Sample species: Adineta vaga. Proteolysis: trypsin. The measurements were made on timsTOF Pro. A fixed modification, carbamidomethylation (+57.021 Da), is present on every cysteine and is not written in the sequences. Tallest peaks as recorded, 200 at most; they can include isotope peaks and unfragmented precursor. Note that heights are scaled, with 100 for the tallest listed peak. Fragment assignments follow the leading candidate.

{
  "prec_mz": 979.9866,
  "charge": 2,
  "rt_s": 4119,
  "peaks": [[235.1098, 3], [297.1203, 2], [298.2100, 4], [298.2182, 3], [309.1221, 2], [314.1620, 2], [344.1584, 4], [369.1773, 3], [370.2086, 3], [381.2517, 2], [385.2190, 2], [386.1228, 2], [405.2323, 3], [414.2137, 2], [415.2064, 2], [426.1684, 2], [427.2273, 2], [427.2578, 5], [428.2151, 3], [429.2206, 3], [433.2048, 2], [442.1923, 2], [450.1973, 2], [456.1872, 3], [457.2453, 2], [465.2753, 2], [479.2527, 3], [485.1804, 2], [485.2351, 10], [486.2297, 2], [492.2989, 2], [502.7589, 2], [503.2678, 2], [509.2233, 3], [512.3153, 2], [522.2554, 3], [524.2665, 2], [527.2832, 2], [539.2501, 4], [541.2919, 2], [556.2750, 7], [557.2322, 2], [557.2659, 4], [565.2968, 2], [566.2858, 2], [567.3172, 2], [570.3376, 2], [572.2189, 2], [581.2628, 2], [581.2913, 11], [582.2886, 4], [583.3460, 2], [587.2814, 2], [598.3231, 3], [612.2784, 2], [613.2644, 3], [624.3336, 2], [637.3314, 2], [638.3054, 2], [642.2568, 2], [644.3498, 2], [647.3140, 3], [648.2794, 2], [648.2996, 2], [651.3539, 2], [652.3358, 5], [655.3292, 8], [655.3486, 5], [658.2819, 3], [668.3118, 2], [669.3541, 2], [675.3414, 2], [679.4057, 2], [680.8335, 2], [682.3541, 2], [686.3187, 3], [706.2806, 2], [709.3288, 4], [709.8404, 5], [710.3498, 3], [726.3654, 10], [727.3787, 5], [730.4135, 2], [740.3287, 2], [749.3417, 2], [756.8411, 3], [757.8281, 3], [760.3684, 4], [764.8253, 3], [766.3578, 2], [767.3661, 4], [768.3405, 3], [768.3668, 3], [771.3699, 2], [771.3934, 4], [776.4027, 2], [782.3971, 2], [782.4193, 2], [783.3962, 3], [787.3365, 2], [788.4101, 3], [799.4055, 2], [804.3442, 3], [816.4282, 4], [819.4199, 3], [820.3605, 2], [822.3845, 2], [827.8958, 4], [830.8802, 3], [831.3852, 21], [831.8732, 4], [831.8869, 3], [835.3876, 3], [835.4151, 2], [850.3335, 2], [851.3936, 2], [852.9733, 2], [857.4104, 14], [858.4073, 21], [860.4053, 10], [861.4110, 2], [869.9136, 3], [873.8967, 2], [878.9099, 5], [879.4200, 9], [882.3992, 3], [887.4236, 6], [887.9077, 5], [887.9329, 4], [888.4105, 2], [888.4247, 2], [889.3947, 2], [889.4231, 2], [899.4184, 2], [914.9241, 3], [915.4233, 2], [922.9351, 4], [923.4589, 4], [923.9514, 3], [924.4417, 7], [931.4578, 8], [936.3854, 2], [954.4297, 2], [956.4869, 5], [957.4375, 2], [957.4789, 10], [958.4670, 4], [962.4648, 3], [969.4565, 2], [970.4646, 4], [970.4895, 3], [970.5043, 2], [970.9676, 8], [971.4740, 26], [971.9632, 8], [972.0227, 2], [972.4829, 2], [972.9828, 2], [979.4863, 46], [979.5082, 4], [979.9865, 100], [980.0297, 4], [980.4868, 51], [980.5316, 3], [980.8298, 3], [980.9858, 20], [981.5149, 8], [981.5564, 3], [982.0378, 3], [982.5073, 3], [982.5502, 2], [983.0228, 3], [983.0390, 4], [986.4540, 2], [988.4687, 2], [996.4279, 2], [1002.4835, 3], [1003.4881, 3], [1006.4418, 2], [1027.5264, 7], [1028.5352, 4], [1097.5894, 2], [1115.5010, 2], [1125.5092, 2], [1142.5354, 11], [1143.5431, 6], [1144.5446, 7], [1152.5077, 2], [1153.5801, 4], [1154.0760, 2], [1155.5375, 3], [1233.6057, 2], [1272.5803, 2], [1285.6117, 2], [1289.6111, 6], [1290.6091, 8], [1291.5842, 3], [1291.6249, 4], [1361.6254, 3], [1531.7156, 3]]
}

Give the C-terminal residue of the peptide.
Residue: lysine (K).

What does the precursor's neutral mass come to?
Using (m/z − 1.00728) × 2, the mass is 1957.959 Da.

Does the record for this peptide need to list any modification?
Negative.

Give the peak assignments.
298.2100 -> b3 | 427.2578 -> b4 | 428.2151 -> int. AIEN | 524.2665 -> b5-NH3 | 541.2919 -> b5 | 581.2913 -> b6-NH3 | 598.3231 -> b6 | 638.3054 -> y5-H2O | 651.3539 -> b7-H2O | 652.3358 -> b7-NH3 | 669.3541 -> b7 | 709.3288 -> y6-H2O | 709.8404 -> y13++ | 799.4055 -> b8-NH3 | 816.4282 -> b8 | 822.3845 -> y15-H2O++ | 831.3852 -> y15++ | 831.8869 -> y15++ 13C | 858.4073 -> y7 | 878.9099 -> y16-H2O++ | 879.4200 -> y16-NH3++ | 887.9077 -> y16++ | 888.4105 -> y16++ 13C | 914.9241 -> y17-NH3++ | 915.4233 -> y17-NH3++ 13C | 931.4578 -> b9 | 957.4789 -> y8 | 970.9676 -> prec-H2O++ | 971.4740 -> prec-NH3++ | 979.9865 -> prec++ | 980.4868 -> prec++ 13C | 980.9858 -> prec++ 13C2 | 1002.4835 -> b10 | 1003.4881 -> b10 13C | 1125.5092 -> y10-H2O | 1272.5803 -> y11-H2O | 1285.6117 -> b13-H2O | 1290.6091 -> y11 | 1361.6254 -> y12

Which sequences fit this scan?
IAIENGAFDAVMADHWAK
How sure: 0.90

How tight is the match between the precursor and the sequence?
m/z calculated: 979.9751. Resulting error: +11.7 ppm.

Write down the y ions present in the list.
y7, y8, y11, y12, y13, y15 and y16.